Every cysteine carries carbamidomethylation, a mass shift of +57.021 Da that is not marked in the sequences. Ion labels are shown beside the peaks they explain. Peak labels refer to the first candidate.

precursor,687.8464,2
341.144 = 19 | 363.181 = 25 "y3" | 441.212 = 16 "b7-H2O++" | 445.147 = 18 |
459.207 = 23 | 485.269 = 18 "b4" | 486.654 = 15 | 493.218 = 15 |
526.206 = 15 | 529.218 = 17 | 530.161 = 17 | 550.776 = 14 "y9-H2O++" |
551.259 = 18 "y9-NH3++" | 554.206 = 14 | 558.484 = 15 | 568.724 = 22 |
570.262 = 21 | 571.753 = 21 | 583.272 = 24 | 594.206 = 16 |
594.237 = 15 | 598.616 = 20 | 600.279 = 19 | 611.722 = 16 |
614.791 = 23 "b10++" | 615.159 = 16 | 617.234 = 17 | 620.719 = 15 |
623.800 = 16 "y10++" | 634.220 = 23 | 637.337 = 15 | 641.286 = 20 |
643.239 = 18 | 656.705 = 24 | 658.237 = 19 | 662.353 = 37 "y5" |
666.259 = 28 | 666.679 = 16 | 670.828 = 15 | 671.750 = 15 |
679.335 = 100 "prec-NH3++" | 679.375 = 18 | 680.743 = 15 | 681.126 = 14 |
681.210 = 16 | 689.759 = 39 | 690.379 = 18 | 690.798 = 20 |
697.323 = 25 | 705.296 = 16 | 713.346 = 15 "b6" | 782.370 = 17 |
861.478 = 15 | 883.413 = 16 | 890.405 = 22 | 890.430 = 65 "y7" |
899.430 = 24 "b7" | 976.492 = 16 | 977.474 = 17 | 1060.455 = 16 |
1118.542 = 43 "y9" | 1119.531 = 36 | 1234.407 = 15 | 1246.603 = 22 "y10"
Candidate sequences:
1. KQDLNNWLSEK (almost certain, 99%)
Modified residues: none | Elemental formula: C60H95N17O20 | Calculated mass: 1373.6939 Da | Matched intensity: 32% | Residues the ladder does not order: D3-L4, S9-E10

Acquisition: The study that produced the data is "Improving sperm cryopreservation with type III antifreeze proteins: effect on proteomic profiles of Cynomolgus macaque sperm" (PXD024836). Sample conditions: organism: Macaca fascicularis; material: sperm. The sample was digested using trypsin. The data come from timsTOF Pro.